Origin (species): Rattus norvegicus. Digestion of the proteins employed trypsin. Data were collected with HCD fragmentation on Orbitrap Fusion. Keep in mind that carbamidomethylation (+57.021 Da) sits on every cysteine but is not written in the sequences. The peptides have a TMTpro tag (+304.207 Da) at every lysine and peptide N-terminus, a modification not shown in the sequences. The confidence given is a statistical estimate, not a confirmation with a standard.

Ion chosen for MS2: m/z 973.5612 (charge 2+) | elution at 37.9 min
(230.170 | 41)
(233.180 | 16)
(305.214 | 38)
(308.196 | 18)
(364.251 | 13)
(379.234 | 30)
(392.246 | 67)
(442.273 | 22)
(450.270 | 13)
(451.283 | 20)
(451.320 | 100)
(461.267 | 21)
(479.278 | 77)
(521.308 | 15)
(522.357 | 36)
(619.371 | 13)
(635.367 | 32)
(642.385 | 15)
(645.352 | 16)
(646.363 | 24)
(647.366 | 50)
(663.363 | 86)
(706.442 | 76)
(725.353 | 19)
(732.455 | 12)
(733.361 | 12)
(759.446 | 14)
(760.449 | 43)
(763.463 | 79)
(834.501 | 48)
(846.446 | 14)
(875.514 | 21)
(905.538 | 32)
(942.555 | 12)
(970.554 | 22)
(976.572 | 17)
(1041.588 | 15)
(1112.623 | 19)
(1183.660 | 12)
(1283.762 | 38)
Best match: SSPSPPLAAAGPSAK
Posterior probability: 99%
Calculated monoisotopic mass: 1945.1130 Da
Mass error: -2.6 ppm
Explained intensity: 76%
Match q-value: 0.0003
Taxon: Rattus norvegicus
Order taken from the database: P3-S4, P5-L7, P12-S13
Fragment assignments: {"whole tag": 305.214, "int PPL": 308.196, "a(1)": 364.251, "int PPLA": 379.234, "b(1)": 392.246, "int PPLAA": 450.270, "a(2)": 451.283, "y(1)": 451.320, "b(2)-18": 461.267, "b(2)": 479.278, "int PPLAAA": 521.308, "y(2)": 522.357, "a(4)": 635.367, "y(11)(2+)": 642.385, "b(4)-18": 645.352, "b(4)": 663.363, "y(4)": 706.442, "y(5)": 763.463, "y(6)": 834.501, "y(7)": 905.538, "a(7)": 942.555, "b(7)": 970.554, "y(8)": 976.572, "b(8)": 1041.588, "b(9)": 1112.623, "b(10)": 1183.660, "y(11)": 1283.762}